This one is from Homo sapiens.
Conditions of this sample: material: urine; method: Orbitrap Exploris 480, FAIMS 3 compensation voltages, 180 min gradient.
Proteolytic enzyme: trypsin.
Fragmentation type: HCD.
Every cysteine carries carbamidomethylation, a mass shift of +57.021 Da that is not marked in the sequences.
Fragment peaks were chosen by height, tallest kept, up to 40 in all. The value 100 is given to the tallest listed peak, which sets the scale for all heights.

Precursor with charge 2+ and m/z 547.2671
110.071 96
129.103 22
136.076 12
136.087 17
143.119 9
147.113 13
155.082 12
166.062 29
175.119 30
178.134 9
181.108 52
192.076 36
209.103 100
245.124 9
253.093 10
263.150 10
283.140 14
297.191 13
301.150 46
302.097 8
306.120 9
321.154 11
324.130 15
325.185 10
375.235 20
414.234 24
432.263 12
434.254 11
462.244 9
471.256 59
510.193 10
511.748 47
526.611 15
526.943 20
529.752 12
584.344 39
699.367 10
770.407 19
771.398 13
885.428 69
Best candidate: AHDADLGIN(-17.03)GK
How sure: fair, 75%
Fragment annotation:
- 110.071: imm H
- 129.103: y1-H2O+
- 147.113: y1+
- 181.108: a2+
- 209.103: b2+
- 253.093: int(HD)
- 283.140: y3-H2O+
- 301.150: y3+
- 302.097: int(DAD)
- 306.120: b3-H2O+
- 324.130: b3+
- 414.234: y4+
- 471.256: y5+
- 510.193: b5+
- 511.748: y10++
- 584.344: y6+
- 699.367: y7+
- 770.407: y8+
- 885.428: y9+